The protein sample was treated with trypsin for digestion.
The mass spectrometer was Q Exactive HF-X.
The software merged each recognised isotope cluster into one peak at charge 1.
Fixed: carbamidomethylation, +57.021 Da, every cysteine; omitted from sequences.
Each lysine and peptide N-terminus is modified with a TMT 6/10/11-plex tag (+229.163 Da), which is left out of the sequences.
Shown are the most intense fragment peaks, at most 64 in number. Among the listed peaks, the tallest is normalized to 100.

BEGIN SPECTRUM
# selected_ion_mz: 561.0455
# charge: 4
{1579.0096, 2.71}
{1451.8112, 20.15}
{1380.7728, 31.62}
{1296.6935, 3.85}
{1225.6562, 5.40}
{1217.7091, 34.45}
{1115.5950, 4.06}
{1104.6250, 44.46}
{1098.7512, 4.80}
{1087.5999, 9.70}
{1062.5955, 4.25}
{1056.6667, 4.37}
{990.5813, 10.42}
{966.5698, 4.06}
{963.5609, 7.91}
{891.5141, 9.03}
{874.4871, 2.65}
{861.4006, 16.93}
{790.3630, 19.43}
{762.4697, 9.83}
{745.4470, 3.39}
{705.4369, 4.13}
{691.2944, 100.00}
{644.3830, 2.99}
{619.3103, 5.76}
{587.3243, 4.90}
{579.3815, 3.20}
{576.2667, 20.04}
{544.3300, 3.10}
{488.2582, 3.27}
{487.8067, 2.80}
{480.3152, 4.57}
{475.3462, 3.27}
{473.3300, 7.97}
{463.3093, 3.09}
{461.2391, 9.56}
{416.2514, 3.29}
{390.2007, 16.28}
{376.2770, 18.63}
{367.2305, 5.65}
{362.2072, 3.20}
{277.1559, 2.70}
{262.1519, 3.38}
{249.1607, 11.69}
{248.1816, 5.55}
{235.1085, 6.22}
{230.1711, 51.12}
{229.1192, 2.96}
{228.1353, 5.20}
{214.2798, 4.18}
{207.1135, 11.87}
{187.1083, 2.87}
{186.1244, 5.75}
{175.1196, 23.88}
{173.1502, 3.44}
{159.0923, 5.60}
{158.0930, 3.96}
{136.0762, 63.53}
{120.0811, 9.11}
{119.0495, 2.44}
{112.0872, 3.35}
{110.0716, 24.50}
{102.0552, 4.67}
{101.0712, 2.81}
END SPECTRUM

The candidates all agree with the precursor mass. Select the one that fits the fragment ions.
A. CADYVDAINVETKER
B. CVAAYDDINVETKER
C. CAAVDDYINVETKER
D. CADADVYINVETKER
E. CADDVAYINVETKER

It's E: CADDVAYINVETKER. b and y ions matched in the spectrum: 9 for A, 7 for B, 10 for C, 11 for D and 14 for E.

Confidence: secure
Peak labels:
691.29,b4
136.08,Y immonium
230.17,intact tag
1104.63,y7
1217.71,y8
1380.77,y9
175.12,y1
1451.81,y10
576.27,b3
790.36,b5
861.40,b6
390.20,b1
207.11,int AY-CO
249.16,int YI-CO
990.58,y6
762.47,y4
1087.60,y7-NH3
461.24,b2
891.51,y5
235.11,int AY
228.14,int IN
102.06,E immonium
158.09,y1-NH3
745.45,y4-NH3
112.09,R-NH3 immonium
362.21,a1
229.12,int VE
277.16,int YI
874.49,y5-NH3